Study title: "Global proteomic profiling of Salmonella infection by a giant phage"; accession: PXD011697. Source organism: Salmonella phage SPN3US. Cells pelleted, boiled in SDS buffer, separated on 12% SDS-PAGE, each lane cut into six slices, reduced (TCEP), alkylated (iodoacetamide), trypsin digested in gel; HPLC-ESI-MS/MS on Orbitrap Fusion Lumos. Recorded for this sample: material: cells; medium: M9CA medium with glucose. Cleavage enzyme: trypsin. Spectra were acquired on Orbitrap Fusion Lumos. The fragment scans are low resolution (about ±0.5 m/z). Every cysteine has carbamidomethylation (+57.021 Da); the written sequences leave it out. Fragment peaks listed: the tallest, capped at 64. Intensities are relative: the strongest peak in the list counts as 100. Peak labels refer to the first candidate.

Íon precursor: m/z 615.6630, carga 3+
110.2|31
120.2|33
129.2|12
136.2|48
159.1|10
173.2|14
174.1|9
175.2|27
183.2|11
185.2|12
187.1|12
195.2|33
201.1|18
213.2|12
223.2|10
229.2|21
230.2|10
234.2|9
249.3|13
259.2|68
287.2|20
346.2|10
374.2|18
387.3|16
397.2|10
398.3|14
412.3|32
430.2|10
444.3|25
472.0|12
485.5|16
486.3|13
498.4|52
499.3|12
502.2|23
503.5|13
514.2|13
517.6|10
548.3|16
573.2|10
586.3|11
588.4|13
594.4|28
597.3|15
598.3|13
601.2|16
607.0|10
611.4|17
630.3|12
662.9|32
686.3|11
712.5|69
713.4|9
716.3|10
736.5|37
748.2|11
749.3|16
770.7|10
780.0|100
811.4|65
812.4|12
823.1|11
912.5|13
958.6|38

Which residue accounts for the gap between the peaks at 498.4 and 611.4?
The residue matching the gap of 113.0 is leucine or isoleucine (L/I), residue mass 113.1.

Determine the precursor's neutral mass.
Take the m/z, subtract 1.00728, multiply what remains by 3, and you get 1843.967 Da.

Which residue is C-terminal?
R, arginine.

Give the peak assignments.
175.2 = y1, 201.1 = y3^2, 498.4 = y4, 611.4 = y5, 712.5 = y6, 811.4 = y7, 958.6 = y8, 548.3 = y9^2, 662.9 = y12^2, 736.5 = y13^2, 780.0 = y14^2, 287.2 = b2, 374.2 = b3, 444.3 = b8^2, 594.4 = y5-17, 259.2 = a2, 346.2 = a3, 110.2 = imm(H), 120.2 = imm(F), 499.3 = y4 isotope, 713.4 = y6 isotope, 812.4 = y7 isotope

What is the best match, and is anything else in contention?
- [Delta:H(2)C(2)]-M[Oxidation]LSFGGDHFVTLPLLR, probability 0.90

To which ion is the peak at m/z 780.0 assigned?
The peak at m/z 780.0 belongs to y14^2, i.e. the last 14 residues (SFGGDHFVTLPLLR), charge 2+.

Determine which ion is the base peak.
You are looking at y14^2 at m/z 780.0, which corresponds to the last 14 residues (SFGGDHFVTLPLLR), charge 2+.